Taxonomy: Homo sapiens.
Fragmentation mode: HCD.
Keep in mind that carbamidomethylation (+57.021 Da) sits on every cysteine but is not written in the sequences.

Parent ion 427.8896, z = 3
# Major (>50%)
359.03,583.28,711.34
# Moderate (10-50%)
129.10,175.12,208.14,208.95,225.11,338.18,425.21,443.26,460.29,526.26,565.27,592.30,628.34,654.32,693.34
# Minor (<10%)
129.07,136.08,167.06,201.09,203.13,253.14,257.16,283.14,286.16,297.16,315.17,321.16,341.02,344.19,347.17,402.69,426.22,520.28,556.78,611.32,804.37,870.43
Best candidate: KQSVQGAGTSYR (99%)
Modifications: none
Chemical formula: C53H88N18O19
Error: -0.3 ppm
Explained intensity: 57%
Bonds covered: 9 of 11
Protein match: CASP8 and FADD-like apoptosis regulator (CFLAR, O15519)
Stretches of unproven order: K1-Q2, T9-S10
Interpreted peaks:
- y1, 175.12
- y2, 338.18
- y4, 526.26
- y5, 583.28
- y6, 654.32
- y7, 711.34
- b2, 257.16
- b3, 344.19
- b4, 443.26
- b5 2+, 286.16
- b6, 628.34
- y2-NH3, 321.16
- y5-H2O, 565.27
- y5-H2O 2+, 283.14
- y7-H2O, 693.34
- y7-H2O 2+, 347.17
- b6-NH3, 611.32
- int GA, 129.07
- int QSV-H2O, 297.16
- int QSV, 315.17
- Imm-Y, 136.08